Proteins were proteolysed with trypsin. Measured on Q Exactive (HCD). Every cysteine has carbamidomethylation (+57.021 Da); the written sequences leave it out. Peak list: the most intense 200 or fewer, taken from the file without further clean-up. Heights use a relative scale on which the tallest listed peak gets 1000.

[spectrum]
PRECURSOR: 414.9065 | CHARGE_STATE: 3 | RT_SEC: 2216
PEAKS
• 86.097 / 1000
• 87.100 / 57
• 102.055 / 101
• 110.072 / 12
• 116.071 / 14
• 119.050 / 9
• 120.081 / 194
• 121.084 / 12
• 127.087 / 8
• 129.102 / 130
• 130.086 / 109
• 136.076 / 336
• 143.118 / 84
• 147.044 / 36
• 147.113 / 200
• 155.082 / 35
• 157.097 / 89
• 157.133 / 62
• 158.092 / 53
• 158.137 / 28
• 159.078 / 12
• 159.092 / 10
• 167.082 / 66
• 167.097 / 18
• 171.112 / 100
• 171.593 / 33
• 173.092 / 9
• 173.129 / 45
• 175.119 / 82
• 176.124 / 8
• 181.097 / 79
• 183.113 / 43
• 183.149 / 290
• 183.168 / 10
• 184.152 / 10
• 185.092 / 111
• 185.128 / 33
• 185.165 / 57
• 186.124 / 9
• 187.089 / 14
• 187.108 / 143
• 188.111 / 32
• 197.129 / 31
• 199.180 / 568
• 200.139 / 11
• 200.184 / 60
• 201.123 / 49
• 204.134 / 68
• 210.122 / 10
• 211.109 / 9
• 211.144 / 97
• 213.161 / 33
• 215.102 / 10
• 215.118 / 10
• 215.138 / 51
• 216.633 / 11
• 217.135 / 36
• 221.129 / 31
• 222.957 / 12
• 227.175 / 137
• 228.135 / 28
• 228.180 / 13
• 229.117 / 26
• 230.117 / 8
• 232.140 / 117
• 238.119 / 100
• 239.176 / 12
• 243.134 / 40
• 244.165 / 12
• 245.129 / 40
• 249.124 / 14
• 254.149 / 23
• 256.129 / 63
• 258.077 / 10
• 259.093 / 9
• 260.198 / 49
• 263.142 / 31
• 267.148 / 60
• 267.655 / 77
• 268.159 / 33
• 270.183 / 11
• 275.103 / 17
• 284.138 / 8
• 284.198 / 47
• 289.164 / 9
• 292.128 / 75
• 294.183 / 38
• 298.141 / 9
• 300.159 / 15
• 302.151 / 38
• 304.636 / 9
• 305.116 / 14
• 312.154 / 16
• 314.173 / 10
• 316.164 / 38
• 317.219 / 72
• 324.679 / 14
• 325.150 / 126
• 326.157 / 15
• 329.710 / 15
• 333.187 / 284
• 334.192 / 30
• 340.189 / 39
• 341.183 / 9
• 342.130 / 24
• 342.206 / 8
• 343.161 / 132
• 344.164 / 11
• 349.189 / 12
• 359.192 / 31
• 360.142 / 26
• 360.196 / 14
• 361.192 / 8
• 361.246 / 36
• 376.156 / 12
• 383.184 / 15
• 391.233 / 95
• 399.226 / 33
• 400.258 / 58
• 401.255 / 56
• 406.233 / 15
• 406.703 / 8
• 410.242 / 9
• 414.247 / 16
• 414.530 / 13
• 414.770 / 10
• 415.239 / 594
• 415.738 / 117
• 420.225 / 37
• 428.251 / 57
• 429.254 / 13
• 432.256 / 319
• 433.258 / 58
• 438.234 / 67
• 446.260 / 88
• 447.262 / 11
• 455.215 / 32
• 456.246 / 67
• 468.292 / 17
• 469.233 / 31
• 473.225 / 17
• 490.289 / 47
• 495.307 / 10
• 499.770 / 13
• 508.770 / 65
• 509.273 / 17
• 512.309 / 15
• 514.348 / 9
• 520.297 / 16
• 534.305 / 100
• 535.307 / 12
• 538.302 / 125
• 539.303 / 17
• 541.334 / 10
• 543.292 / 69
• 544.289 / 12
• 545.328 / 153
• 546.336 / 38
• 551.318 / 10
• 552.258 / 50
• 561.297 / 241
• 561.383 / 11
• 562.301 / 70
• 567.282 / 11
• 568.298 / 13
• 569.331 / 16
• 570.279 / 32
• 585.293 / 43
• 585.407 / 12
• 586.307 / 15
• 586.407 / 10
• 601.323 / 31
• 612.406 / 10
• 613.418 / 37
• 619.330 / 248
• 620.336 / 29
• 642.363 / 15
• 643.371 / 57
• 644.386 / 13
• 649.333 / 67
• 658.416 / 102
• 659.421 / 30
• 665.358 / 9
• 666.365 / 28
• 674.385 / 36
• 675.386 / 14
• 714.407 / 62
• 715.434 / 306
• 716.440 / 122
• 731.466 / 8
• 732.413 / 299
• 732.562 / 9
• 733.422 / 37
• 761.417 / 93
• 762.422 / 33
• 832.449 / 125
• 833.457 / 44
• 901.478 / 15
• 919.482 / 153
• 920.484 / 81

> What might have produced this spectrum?
LIPSASIEVTGR (0.99)

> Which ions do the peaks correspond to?
immonium L/I 86.097, immonium L/I isotope 87.100, immonium E 102.055, y1-NH3 158.092, y3++ 167.097, y1 175.119, y1 isotope 176.124, a2 199.180, a2 isotope 200.184, y4++ 216.633, b2 227.175, b2 isotope 228.180, y2 232.140, int PSA-H2O 238.119, int PSA 256.129, y3-NH3 316.164, y3 333.187, y3 isotope 334.192, int PSAS 343.161, int PSAS isotope 344.164, int SASI 359.192, int SASI isotope 360.196, y4-H2O 414.247, y4 432.256, y4 isotope 433.258, int PSASI 456.246, y10-H2O++ 499.770, y10++ 508.770, y10++ isotope 509.273, a6 541.334, y5-H2O 543.292, b6-H2O 551.318, y5 561.297, y5 isotope 562.301, b6 569.331, y6 674.385, y6 isotope 675.386, y7 761.417, y7 isotope 762.422, y8 832.449, y8 isotope 833.457, y9-H2O 901.478, y9 919.482, y9 isotope 920.484
Probably co-isolated: LGLVELGK (2+, m/z 414.76): y1 147.113, b2 171.112, y2 204.134, b3 284.198, y3 317.219, y4 446.260, b5 512.309, y5 545.328, y6 658.416, y7 715.434